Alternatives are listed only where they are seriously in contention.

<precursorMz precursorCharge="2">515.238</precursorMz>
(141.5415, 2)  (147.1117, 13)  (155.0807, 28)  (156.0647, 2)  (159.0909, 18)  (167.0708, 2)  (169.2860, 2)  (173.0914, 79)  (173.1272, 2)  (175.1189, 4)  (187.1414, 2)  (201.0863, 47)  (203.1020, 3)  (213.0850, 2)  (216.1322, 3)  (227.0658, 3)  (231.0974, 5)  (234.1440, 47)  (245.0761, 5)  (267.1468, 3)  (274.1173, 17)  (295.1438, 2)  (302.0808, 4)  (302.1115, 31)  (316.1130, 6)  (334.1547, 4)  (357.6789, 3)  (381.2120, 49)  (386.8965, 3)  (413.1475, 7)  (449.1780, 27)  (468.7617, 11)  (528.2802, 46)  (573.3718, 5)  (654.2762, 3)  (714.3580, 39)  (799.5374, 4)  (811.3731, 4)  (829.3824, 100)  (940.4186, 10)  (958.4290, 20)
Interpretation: AEDWFFSK
Probability: 99%
Modified residues: none | Molecular formula: C50H64N10O14 | Theoretical neutral mass: 1028.4603 Da | Explained intensity: 86% | Cleavages seen: 7 of 7 | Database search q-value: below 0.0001 | Protein's organism: Homo sapiens | Cleavage: one end was not made by the enzyme | Residues the ladder does not order: none
Matched peaks:
(141.5415, 2)[none]  (147.1117, 13)[y(1)]  (155.0807, 28)[none]  (156.0647, 2)[none]  (159.0909, 18)[imm(W)]  (167.0708, 2)[none]  (169.2860, 2)[none]  (173.0914, 79)[a(2)]  (173.1272, 2)[none]  (175.1189, 4)[none]  (187.1414, 2)[none]  (201.0863, 47)[b(2)]  (203.1020, 3)[none]  (213.0850, 2)[none]  (216.1322, 3)[y(2)-H2O]  (227.0658, 3)[internal ED-H2O]  (231.0974, 5)[none]  (234.1440, 47)[y(2)]  (245.0761, 5)[internal ED]  (267.1468, 3)[internal FF-CO]  (274.1173, 17)[internal DW-CO]  (295.1438, 2)[internal FF]  (302.0808, 4)[none]  (302.1115, 31)[internal DW]  (316.1130, 6)[b(3)]  (334.1547, 4)[internal WF]  (357.6789, 3)[y(5)²⁺]  (381.2120, 49)[y(3)]  (386.8965, 3)[none]  (413.1475, 7)[none]  (449.1780, 27)[internal DWF]  (468.7617, 11)[none]  (528.2802, 46)[y(4)]  (573.3718, 5)[none]  (654.2762, 3)[none]  (714.3580, 39)[y(5)]  (799.5374, 4)[none]  (811.3731, 4)[y(6)-H2O]  (829.3824, 100)[y(6)]  (940.4186, 10)[y(7)-H2O]  (958.4290, 20)[y(7)]

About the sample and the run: Source species: Homo sapiens. Sample details: strain: HCT116; material: cells; treatment: doxorubicin and biotin; dose: doxorubicin 1 µM; biotin 50 µM; time: 24 h; medium: McCoy's 5A with dialyzed FBS; extract: streptavidin enrichment of biotinylated proteins. Digestion enzyme: trypsin. MS instrument: Q Exactive. The peak lists were processed by MaxQuant, which moves fragments of known charge to their 1+ m/z.